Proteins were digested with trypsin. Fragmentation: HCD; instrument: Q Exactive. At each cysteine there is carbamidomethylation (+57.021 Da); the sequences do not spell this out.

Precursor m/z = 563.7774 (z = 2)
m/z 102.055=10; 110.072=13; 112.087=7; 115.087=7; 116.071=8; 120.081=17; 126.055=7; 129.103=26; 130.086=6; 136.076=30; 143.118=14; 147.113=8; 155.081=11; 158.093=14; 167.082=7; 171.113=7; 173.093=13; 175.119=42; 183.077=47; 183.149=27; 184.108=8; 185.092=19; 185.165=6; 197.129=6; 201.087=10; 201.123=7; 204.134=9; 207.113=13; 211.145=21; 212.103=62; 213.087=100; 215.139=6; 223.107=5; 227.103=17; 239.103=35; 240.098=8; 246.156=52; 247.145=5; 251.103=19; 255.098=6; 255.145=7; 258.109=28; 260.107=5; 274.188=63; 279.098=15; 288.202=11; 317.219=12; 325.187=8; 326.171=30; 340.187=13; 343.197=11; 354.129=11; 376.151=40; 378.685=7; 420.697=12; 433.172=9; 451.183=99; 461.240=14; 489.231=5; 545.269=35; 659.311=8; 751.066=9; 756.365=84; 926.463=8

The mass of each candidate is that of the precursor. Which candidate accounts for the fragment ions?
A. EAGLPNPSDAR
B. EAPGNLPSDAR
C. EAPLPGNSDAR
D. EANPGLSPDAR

A. Matching the b and y ions to the spectrum gives 9 for A, 5 for B, 4 for C and 5 for D.

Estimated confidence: very high
Fragment ions:
756.365: y7+
246.156: y2+
183.077: b2-H2O+
175.119: y1+
545.269: y5+
258.109: b3+
158.093: y1-NH3+
173.093: a2+
102.055: a1+
201.087: b2+
325.187: int LPN
659.311: y6+
240.098: b3-H2O+
926.463: y9+
378.685: y7++
112.087: imm. R-NH3